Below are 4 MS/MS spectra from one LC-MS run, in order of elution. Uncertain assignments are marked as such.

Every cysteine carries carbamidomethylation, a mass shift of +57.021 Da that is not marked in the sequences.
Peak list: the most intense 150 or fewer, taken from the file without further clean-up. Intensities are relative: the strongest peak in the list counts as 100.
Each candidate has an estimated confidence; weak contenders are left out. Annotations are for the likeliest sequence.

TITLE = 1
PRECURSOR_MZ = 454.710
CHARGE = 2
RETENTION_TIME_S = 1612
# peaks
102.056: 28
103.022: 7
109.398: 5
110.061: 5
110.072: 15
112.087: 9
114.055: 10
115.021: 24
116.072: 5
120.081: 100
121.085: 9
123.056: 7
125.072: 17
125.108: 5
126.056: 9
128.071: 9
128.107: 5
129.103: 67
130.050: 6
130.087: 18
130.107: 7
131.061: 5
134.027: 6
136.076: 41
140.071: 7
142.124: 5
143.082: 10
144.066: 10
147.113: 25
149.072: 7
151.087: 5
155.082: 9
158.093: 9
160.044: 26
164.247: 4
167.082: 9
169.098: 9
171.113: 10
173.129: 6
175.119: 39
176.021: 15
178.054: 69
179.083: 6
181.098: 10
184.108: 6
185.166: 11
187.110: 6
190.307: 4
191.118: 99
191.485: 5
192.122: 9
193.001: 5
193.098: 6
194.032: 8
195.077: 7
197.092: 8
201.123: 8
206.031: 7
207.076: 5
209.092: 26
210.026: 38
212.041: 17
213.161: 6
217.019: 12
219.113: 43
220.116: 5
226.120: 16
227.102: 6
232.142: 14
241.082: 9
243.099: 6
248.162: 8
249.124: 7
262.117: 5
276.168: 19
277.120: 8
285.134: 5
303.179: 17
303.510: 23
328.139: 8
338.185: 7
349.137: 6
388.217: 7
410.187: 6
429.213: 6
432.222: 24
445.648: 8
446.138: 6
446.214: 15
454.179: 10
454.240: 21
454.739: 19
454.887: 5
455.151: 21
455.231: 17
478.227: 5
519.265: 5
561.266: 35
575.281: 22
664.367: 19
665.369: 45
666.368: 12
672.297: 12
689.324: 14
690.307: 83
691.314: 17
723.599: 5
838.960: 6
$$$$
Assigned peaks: 175.119 y1 +R | 232.142 y2 +G | 303.179 y3 +A | 432.222 y4 +E | 561.266 y5 +E | 690.307 y6 +E | 219.113 b2 +AF | 158.093 y1-NH3 | 672.297 y6-H2O | 410.187 y7-H2O++ | 191.118 a2 | 102.056 Imm-E | 112.087 Imm-R-NH3 | 120.081 Imm-F | 121.085 Imm-F 13C | 192.122 a2 13C | 220.116 b2 13C | 691.314 y6 13C
Candidate: AFEEEAGR
Estimated probability: 95%
Also possible: none close

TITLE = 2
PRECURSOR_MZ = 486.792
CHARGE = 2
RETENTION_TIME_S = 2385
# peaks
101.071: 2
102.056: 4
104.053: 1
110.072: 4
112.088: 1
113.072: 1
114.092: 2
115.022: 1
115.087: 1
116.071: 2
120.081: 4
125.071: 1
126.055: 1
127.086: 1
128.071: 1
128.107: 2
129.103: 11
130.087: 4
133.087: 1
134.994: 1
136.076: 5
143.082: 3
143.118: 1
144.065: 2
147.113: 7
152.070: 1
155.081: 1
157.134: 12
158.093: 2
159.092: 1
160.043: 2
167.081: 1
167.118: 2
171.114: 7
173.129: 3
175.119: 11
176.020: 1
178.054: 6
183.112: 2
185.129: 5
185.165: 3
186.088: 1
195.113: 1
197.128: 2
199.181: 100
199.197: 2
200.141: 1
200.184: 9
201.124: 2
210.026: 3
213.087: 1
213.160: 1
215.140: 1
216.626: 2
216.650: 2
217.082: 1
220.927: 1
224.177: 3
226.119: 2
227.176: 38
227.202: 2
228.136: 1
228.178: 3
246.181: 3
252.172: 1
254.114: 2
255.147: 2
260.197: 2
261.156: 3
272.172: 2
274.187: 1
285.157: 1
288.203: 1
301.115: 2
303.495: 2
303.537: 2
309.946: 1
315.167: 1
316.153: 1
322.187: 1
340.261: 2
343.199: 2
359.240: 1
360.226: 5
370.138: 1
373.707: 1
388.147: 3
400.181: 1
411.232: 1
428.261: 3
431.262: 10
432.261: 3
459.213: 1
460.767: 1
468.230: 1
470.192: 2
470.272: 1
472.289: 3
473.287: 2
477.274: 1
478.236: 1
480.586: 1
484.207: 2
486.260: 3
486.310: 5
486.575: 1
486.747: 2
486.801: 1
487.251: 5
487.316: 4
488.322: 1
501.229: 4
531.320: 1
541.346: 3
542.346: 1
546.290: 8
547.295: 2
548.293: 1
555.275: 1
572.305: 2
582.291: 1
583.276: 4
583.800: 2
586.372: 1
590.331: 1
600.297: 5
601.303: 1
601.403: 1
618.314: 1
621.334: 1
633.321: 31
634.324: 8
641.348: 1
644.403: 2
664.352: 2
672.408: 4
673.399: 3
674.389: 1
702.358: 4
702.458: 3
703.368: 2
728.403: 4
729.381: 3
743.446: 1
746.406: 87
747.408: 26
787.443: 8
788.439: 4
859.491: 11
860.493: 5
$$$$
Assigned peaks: 147.113 y1 +K | 246.181 y2 +V | 360.226 y3 +N | 431.262 y4 +A | 546.290 y5 +D | 633.321 y6 +S | 746.406 y7 +L | 373.707 y7++ | 859.491 y8 +I | 227.176 b2 +II | 340.261 b3 +L | 129.103 y1-H2O | 130.087 y1-NH3 | 343.199 y3-NH3 | 728.403 y7-H2O | 729.381 y7-NH3 | 199.181 a2 | 158.093 int. AN-CO | 173.129 int. LS-CO | 183.112 int. LS-H2O | 186.088 int. AN | 201.124 int. LS | 285.157 int. ANV | 301.115 int. DAN | 316.153 int. LSD | 388.147 int. SDAN | 400.181 int. DANV | 200.184 a2 13C | 228.178 b2 13C | 547.295 y5 13C | 634.324 y6 13C | 747.408 y7 13C | 860.493 y8 13C
Candidate: IILSDANVK
Estimated probability: 99%
Also possible: none close

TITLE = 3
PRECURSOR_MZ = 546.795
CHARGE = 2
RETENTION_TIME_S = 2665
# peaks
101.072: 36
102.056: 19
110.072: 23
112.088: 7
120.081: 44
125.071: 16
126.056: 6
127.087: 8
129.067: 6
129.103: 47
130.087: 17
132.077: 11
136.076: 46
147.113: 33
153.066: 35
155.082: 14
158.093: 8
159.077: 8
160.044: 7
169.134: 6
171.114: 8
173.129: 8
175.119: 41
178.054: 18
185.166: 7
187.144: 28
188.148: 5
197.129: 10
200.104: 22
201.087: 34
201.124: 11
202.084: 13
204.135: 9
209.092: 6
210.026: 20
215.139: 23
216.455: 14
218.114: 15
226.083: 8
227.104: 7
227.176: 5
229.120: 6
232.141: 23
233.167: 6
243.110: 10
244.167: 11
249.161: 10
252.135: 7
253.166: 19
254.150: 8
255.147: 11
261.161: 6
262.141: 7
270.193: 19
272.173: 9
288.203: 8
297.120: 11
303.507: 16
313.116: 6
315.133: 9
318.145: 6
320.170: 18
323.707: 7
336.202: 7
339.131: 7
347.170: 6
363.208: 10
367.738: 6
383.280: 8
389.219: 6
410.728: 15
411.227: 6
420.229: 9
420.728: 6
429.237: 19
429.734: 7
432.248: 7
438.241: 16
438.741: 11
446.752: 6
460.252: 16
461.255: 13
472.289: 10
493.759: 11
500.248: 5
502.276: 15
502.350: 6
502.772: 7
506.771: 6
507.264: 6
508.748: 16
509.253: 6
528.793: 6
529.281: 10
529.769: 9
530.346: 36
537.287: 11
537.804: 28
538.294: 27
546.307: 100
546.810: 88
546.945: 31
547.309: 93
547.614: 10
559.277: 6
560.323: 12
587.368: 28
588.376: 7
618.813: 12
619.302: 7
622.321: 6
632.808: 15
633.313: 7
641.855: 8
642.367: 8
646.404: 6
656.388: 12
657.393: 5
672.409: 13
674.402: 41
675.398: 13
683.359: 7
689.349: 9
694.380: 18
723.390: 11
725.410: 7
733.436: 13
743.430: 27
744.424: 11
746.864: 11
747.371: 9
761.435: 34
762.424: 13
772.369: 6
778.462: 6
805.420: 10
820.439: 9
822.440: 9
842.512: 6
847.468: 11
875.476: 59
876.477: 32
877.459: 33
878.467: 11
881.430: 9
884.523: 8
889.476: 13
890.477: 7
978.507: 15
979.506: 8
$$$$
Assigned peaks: 218.114 y2 +QA | 270.193 b2 +IR | 383.280 b3 +L | 530.346 b4 +F | 587.368 b5 +G | 674.402 b6 +S | 761.435 b7 +S | 875.476 b8 +N | 438.241 b8++ | 502.276 b9++ +Q | 200.104 y2-H2O | 201.087 y2-NH3 | 315.133 y3-NH3 | 253.166 b2-NH3 | 656.388 b6-H2O | 743.430 b7-H2O | 429.237 b8-H2O++ | 493.759 b9-NH3++ | 502.350 a4 | 646.404 a6 | 733.436 a7 | 101.072 Imm-Q | 112.088 Imm-R-NH3 | 120.081 Imm-F | 429.734 b8-H2O++ 13C | 438.741 b8++ 13C | 588.376 b5 13C | 657.393 b6-H2O 13C | 876.477 b8 13C
Candidate: IRLFGSSNQA
Estimated probability: 95%
Also possible: none close

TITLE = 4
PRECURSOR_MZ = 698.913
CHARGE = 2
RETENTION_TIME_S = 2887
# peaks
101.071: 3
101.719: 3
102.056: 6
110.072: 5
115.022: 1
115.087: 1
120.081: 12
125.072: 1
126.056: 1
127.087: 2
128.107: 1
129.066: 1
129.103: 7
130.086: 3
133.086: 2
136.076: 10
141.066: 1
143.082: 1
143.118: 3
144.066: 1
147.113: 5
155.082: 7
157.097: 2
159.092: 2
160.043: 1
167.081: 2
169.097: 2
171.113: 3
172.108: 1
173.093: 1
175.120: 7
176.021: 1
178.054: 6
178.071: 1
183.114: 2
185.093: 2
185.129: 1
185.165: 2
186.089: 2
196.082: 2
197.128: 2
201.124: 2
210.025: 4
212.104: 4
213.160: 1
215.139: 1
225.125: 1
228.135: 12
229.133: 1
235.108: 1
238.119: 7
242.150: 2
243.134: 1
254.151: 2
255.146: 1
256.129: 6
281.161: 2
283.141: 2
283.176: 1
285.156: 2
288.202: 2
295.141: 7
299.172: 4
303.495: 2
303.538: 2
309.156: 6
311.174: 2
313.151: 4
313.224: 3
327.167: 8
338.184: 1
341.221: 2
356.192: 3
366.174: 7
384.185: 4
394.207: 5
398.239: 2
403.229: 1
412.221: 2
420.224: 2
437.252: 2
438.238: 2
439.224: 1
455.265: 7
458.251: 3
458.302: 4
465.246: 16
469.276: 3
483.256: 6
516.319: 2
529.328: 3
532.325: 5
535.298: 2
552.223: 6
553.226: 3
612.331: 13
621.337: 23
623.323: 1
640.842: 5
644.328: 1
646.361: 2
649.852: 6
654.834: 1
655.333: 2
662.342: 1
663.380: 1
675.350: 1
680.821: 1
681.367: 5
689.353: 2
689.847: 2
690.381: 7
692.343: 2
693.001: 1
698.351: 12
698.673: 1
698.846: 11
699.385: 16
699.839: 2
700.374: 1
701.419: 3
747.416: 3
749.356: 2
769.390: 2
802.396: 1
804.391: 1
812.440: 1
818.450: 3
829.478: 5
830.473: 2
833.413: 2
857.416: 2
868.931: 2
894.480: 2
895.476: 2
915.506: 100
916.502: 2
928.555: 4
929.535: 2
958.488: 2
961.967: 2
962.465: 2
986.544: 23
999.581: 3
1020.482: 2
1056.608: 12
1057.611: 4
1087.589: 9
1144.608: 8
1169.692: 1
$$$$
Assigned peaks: 175.120 y1 +R | 403.229 y3 +LD | 516.319 y4 +L | 999.581 y8 | 1056.608 y9 +G | 1169.692 y10 +L | 171.113 b2 +GL | 228.135 b3 +G | 341.221 b4 +L | 398.239 b5 +G | 655.333 b7 +QE | 143.118 a2 | 313.224 a4 | 101.071 Imm-Q | 102.056 Imm-E | 1057.611 y9 13C
Candidate: GLGLGQELILLDR
Estimated probability: 65%
Also possible: none close

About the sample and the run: The sample under study is from Cohnella sp. A xanthan-degrading Cohnella sp. isolate from spoiled food thickener was grown on LB, glucose mineral medium or xanthan mineral medium. Culture supernatant secretomes (three biological replicates per medium) were compared by label-free proteomics to find xanthan-induced enzymes, leading to the xanthanase CspXan9 and its novel CBM66 xanthan-binding module. The sample: strain: 56 VKM B-36720; genome: JAZDQE000000000; material: culture supernatant (secretome); extract: in-gel tryptic digest. The digest was prepared with trypsin. For these measurements the instrument was Q Exactive HF and fragmentation was done by HCD.